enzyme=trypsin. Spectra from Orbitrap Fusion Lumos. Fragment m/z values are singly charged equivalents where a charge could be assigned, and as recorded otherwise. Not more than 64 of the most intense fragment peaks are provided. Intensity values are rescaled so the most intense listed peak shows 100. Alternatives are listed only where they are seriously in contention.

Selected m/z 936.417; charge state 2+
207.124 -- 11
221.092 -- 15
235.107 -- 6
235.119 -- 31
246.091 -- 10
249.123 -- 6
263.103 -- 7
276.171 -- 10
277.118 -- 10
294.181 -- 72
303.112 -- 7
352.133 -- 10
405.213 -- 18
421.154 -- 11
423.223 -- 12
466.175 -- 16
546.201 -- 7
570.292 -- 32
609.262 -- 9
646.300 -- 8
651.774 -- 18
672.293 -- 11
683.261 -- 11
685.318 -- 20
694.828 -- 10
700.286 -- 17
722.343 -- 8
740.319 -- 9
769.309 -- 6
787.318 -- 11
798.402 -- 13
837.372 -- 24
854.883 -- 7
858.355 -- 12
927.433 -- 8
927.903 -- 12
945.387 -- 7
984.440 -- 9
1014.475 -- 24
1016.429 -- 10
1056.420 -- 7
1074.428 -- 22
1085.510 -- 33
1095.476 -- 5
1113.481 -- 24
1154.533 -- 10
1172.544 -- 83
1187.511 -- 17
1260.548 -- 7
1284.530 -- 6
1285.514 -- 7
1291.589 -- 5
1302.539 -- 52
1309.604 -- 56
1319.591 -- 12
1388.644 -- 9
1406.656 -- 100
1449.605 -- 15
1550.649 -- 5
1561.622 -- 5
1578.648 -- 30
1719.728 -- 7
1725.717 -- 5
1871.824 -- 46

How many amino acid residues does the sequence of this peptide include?
A total of 16 residues.

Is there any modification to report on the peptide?
No reportable modification.

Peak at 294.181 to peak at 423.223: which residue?
A gap of 129.042 fits glutamate (E), residue mass 129.043.

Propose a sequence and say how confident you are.
YGMNPHSASEIDFEFK
Match confidence: firm, 99%
Alternatives: none

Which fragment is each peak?
207.124 int. PH-CO
221.092 b2
235.107 int. DF-CO
235.119 int. PH
246.091 int. MN
249.123 int. FE-CO
263.103 int. DF
276.171 y2-H2O
277.118 int. FE
294.181 y2
303.112 int. GMN
352.133 b3
405.213 y3-H2O
423.223 y3
466.175 b4
546.201 b5-NH3
570.292 y4
609.262 int. PHSASE
646.300 y11-H2O++
651.774 b12++
672.293 a6
683.261 b6-NH3
685.318 y5
694.828 y12-H2O++
700.286 b6
769.309 b7-H2O
787.318 b7
798.402 y6
854.883 y15++
858.355 b8
927.903 prec-NH3++
945.387 b9
1014.475 y8
1056.420 b10-H2O
1074.428 b10
1085.510 y9
1154.533 y10-H2O
1172.544 y10
1187.511 b11
1284.530 b12-H2O
1285.514 b12-NH3
1291.589 y11-H2O
1302.539 b12
1309.604 y11
1388.644 y12-H2O
1406.656 y12
1449.605 b13
1550.649 a14
1561.622 b14-NH3
1578.648 b14
1725.717 b15
1871.824 prec

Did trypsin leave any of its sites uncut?
It has none.

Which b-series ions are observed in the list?
b2, b3, b4, b6, b7, b8, b9, b10, b11, b12, b13, b14 and b15.

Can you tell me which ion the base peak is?
m/z 1406.656 is assigned as y12, that is, the last 12 residues (PHSASEIDFEFK), charge 1+.